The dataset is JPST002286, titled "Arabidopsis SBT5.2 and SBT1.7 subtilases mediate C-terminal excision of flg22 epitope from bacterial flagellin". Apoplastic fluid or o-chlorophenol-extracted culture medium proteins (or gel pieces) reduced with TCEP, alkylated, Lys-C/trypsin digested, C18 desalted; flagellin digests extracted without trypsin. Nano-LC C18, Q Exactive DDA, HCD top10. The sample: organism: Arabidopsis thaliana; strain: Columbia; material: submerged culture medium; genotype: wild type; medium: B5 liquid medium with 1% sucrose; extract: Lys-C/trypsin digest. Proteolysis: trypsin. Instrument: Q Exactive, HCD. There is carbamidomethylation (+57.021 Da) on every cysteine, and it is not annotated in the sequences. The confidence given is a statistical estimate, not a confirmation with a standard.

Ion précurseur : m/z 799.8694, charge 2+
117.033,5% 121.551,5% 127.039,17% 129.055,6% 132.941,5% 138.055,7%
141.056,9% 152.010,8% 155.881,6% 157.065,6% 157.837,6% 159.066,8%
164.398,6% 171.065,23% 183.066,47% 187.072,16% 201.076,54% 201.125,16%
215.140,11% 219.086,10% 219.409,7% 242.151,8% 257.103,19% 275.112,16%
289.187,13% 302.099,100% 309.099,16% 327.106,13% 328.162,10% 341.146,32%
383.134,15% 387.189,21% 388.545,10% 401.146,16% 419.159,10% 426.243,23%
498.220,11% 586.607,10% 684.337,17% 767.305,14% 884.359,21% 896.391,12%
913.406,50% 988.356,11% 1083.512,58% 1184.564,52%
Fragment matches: 187.072 b2; 201.125 y2-NH3; 215.140 int. LT; 289.187 y3; 302.099 b3; 387.189 int. DLTG; 426.243 y4; 498.220 b5-H2O; 684.337 y6; 896.391 y8-NH3; 913.406 y8; 1083.512 y10; 1184.564 y11
Candidate: ADDLTGINDEEHAAK
Reliability: 99%
Mods: none
Chemical formula: C65H103N19O28
Monoisotopic mass: 1597.7220 Da
Explained intensity: 47%
Neutral mass: 1597.724 Da